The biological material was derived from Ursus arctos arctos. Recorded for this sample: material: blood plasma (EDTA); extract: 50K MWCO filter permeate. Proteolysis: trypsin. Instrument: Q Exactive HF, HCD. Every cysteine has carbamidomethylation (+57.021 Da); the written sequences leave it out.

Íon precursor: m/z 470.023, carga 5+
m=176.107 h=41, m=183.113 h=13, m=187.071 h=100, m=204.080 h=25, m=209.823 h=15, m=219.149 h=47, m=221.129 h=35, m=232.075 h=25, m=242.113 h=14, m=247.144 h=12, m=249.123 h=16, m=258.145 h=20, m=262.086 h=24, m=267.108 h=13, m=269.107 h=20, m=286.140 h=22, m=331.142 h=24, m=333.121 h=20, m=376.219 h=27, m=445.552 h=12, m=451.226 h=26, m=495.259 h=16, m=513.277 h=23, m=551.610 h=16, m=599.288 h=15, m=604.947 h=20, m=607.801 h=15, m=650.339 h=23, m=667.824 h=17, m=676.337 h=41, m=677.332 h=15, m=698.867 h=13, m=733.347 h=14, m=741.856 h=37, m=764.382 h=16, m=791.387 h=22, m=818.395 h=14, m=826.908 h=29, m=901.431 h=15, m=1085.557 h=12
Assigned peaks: 376.219 = y3, 513.277 = y4, 650.339 = y5, 764.382 = y6, 901.431 = y7, 451.226 = y7 2+, 1085.557 = y9, 607.801 = y10 2+, 676.337 = y11 2+, 741.856 = y12 2+, 791.387 = y13 2+, 826.908 = y14 2+, 551.610 = y14 3+, 604.947 = y15 3+, 187.071 = b2, 286.140 = b3, 495.259 = y4-H2O, 599.288 = y10-NH3 2+, 667.824 = y11-NH3 2+, 733.347 = y12-NH3 2+, 818.395 = y14-NH3 2+, 258.145 = a3, 204.080 = internal CA-CO, 219.149 = internal VF-CO, 221.129 = internal FT-CO, 232.075 = internal CA, 247.144 = internal VF, 249.123 = internal FT, 262.086 = internal TC, 267.108 = internal HE, 269.107 = internal MH, 331.142 = internal CAV, 333.121 = internal TCA
Match: GEVFTCAVMHEALHNHHTQK
Assignment confidence: near certain
Modifications: only the fixed ones | Chemical formula: C100H152N32O30S2 | Calculated mass: 2345.0794 Da | Share of listed intensity explained: 87% | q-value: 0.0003